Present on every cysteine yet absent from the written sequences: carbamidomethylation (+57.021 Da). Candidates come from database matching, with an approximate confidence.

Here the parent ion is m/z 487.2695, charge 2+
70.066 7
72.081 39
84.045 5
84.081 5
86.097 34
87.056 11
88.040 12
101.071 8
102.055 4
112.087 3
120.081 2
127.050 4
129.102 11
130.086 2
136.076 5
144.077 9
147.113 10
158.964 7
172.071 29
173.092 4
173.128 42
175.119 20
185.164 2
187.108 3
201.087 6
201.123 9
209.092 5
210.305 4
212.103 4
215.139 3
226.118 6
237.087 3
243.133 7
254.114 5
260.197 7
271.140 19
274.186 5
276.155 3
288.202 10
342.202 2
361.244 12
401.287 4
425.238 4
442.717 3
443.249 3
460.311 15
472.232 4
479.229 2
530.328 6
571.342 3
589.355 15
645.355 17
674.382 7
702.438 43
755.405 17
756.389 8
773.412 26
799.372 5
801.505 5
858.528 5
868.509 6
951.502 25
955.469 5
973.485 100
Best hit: SLQDELIR
Probability: 99%
PTMs: none
Formula: C41H72N12O15
Calculated monoisotopic mass: 972.5240 Da
Explained intensity: 31%
Protein match: HEAT repeat domain-containing protein (NVIE_001140, A0A060HL27)
Residues: 319-326
Organism: Nitrososphaera viennensis
Peaks accounted for: 175.119 = y1, 288.202 = y2, 401.287 = y3, 530.328 = y4, 645.355 = y5, 773.412 = y6, 201.123 = b2, 755.405 = y6-H2O, 756.389 = y6-NH3, 173.128 = a2, 84.045 = E-H2O immonium, 86.097 = L/I immonium, 88.040 = D immonium, 101.071 = Q immonium, 102.055 = E immonium, 112.087 = R-NH3 immonium

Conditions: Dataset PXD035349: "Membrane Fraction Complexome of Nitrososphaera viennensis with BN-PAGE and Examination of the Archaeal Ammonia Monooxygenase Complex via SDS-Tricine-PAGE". Species sampled: Nitrososphaera viennensis EN76. Recorded for this sample: strain: EN76; material: membrane fraction; medium: freshwater medium with ammonium chloride and pyruvate; setting: continuous bioreactor culture; extract: n-dodecyl-beta-D-maltoside solubilised membrane proteins, gel bands. Proteins were subjected to digestion with trypsin. The data come from Q Exactive HF. Multiply charged fragments may be listed at their singly charged m/z, since the data were charge-deconvoluted.